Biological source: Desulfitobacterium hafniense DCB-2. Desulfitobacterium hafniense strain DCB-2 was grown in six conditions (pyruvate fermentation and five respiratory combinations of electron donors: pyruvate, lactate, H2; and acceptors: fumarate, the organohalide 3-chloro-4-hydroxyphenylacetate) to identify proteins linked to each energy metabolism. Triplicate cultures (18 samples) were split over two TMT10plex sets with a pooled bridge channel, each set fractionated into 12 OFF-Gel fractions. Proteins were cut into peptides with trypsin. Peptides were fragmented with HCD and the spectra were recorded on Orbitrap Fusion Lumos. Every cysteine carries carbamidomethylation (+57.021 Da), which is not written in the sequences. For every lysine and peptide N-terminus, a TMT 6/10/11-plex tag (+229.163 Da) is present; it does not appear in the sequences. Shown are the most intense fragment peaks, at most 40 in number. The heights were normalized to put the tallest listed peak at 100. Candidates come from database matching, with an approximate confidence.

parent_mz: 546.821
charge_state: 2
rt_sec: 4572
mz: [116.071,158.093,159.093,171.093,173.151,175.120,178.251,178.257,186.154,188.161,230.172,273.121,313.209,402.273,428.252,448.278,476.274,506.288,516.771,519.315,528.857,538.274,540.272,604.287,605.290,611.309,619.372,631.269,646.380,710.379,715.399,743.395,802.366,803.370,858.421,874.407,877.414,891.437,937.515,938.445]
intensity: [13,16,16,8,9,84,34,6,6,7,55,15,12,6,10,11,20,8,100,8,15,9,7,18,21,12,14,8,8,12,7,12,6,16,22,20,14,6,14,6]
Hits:
1. M[Dioxidation]IIIGER (probable, 85%)
Mods: dioxidation on M1 | Theoretical neutral mass: 1091.6212 Da | Backbone bonds with an ion: 3 of 6 | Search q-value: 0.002 | From protein: Dihydropteroate synthase DHPS (Dhaf_2792, B8FX97) | Position in protein: 1-7 | Species: Desulfitobacterium hafniense | Measured neutral mass: 1091.627 Da | Order not fixed by the main ion series: M1-I2, I4-E6
Fragment annotation: {"175.120": "y1", "506.288": "b2", "619.372": "b3", "158.093": "y1-NH3", "230.172": "tag ion"}